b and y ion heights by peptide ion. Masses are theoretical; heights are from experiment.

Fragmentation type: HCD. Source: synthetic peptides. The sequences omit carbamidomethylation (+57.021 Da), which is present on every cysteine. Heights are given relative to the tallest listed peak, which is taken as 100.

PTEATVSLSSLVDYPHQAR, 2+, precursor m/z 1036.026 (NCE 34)
175.119/46 y(1)
199.108/26 b(2)
246.156/7 y(2)
328.150/28 b(3)
374.215/7 y(3)
399.187/32 b(4)
500.235/16 b(5)
599.304/4 b(6)
608.326/45 y(5)
686.336/3 b(7)
771.390/100 y(6)
886.417/16 y(7)
985.485/13 y(8)
987.500/6 y(18)²⁺
1098.569/10 y(9)
1185.601/10 y(10)
1272.633/28 y(11)
1385.717/12 y(12)
1472.749/26 y(13)
1571.818/6 y(14)
1672.865/5 y(15)

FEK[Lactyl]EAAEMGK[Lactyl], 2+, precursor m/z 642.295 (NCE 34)
277.118/42 b(2)
339.161/4 b(5)²⁺
477.234/55 b(3)
504.239/20 y(8)²⁺
536.238/13 y(4)
607.276/24 y(5)
678.313/43 y(6)
748.351/11 b(6)
807.355/93 y(7)
877.394/6 b(7)
1007.471/100 y(8)
1136.514/22 y(9)

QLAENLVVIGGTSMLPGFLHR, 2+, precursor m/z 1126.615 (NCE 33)
175.119/24 y(1)
242.150/11 b(2)
312.178/4 y(2)
313.187/6 b(3)
425.262/5 y(3)
442.230/5 b(4)
556.273/6 b(5)
669.357/7 b(6)
726.405/42 y(6)
768.425/13 b(7)
839.489/9 y(7)
1057.561/9 y(9)
1158.609/10 y(10)
1215.630/22 y(11)
1272.652/100 y(12)
1385.736/74 y(13)
1484.804/70 y(14)
1583.873/30 y(15)
1811.000/8 y(17)

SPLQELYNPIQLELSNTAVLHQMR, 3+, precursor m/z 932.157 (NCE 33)
175.119/28 y(1)
185.092/30 b(2)
286.142/6 y(4)²⁺
298.176/20 b(3)
306.159/7 y(2)
426.235/20 b(4)
434.218/20 y(3)
478.261/3 y(8)²⁺
535.282/7 y(9)²⁺
555.277/17 b(5)
571.277/41 y(4)
578.798/9 y(10)²⁺
668.361/25 b(6)
684.361/44 y(5)
699.862/3 y(12)²⁺
783.429/34 y(6)
820.433/6 y(14)²⁺
831.425/20 b(7)
854.466/39 y(7)
925.501/20 y(16)²⁺
945.468/65 b(8)
955.514/30 y(8)
982.523/6 y(17)²⁺
1064.054/5 y(18)²⁺
1069.557/37 y(9)
1120.596/5 y(19)²⁺
1155.604/14 b(10)
1156.589/100 y(10)
1269.673/59 y(11)
1283.663/10 b(11)
1398.716/48 y(12)
1511.800/36 y(13)
1525.790/4 b(13)
1639.858/31 y(14)
1849.995/11 y(16)

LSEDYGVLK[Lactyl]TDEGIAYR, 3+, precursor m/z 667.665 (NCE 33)
175.119/18 y(1)
201.123/11 b(2)
330.166/4 b(3)
338.182/14 y(2)
409.219/34 y(3)
445.193/8 b(4)
522.303/11 y(4)
562.783/5 y(9)²⁺
579.325/58 y(5)
608.256/3 b(5)
619.325/2 y(10)²⁺
647.314/1 b(11)²⁺
665.278/7 b(6)
708.367/51 y(6)
764.346/16 b(7)
823.394/54 y(7)
832.407/2 b(15)²⁺
877.430/9 b(8)
924.442/100 y(8)
1124.558/27 y(9)
1237.642/12 y(10)
1336.711/1 y(11)
1393.732/2 y(12)

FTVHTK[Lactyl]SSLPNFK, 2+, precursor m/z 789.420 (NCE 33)
147.113/24 y(1)
249.123/11 b(2)
294.181/35 y(2)
408.224/16 y(3)
485.251/21 b(4)
505.277/100 y(4)
586.298/12 b(5)
615.828/28 y(10)²⁺
618.361/6 y(5)
665.362/7 y(11)²⁺
705.393/5 y(6)
786.414/10 b(6)
792.425/20 y(7)
873.446/9 b(7)
960.479/14 b(8)
992.541/20 y(8)
1073.563/20 b(9)
1093.589/35 y(9)
1230.648/14 y(10)
1284.658/5 b(11)
1431.727/3 b(12)

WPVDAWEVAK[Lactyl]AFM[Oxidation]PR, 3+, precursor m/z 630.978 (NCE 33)
175.119/31 y(1)
272.172/46 y(2)
284.139/8 b(2)
419.207/16 y(3)
498.235/10 b(4)
566.276/74 y(4)
569.272/22 b(5)
637.313/100 y(5)
755.351/22 b(6)
837.429/32 y(6)
884.394/56 b(7)
908.466/37 y(7)
983.462/20 b(8)
1054.499/15 b(9)